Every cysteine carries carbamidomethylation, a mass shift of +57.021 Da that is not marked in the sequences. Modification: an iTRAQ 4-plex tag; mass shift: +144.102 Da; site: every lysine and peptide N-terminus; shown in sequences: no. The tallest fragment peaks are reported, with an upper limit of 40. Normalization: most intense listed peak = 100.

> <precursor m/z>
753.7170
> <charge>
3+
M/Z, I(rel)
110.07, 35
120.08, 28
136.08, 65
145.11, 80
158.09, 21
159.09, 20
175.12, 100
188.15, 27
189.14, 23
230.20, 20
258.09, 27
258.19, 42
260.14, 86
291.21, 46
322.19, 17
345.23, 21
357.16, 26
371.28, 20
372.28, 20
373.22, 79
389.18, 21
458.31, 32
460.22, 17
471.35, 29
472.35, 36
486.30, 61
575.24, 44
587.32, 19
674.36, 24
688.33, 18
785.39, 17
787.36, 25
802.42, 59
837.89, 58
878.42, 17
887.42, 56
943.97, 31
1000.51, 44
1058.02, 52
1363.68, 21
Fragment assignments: y1 +R (175.12); y3 +GL (345.23); y7 (587.32); y8 +S (674.36); y9 +Q (802.42); y16^2+ (787.36); y17^2+ +T (837.89); y18^2+ +V (887.42); y19^2+ +L (943.97); y20^2+ +L (1000.51); b1 +D (260.14); b2 +L (373.22); b3 +L (486.30); y1-NH3 (158.09); y9-NH3 (785.39); y18-H2O^2+ (878.42); a3 (458.31); imm(Y) (136.08); whole tag (145.11)
Best candidate: DLLVTGAYEITDQSGGAGGLR + a sodium ion in place of a proton (+21.982 Da) (site open) (confidence 0.90)
Measured neutral mass: 2258.129 Da

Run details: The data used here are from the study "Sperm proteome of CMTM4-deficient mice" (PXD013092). The sample material stems from Mus musculus. Proteins were cut into peptides with trypsin. Instrument for these spectra: Q Exactive.